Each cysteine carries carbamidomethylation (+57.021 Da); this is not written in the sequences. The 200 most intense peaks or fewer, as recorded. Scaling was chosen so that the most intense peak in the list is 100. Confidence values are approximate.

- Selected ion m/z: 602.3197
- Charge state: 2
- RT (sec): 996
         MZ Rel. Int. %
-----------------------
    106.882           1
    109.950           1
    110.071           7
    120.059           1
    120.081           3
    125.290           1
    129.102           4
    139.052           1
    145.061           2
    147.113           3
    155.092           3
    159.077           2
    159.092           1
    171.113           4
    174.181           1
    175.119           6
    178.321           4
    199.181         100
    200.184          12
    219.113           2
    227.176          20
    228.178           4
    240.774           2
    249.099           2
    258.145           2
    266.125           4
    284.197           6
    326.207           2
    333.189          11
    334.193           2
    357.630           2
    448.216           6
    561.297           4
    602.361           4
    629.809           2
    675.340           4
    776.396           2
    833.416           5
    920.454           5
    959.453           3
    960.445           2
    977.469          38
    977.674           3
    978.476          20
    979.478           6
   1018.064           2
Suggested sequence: IIGSGTNLDSAR
Chance of being right: 99%
Alternative assignments: none close
Molecular formula: C49H86N16O19
Precursor error: -0.6 ppm
Share of listed intensity explained: 83%
Peak labels:
mz,ion
175.119,y1
333.189,y3
448.216,y4
561.297,y5
675.340,y6
776.396,y7
833.416,y8
920.454,y9
977.469,y10
227.176,b2
284.197,b3
959.453,y10-H2O
960.445,y10-NH3
199.181,a2
145.061,int GS
159.077,int GT
171.113,int IG
258.145,int IGS
200.184,a2 13C
228.178,b2 13C
334.193,y3 13C
978.476,y10 13C
979.478,y10 13C2

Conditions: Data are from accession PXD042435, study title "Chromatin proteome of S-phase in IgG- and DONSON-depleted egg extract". The sample comes from Xenopus laevis. The sample: material: egg extract replicating chromatin; fraction: band 10. Proteins were proteolysed with trypsin. For these measurements the instrument was Orbitrap Fusion Lumos.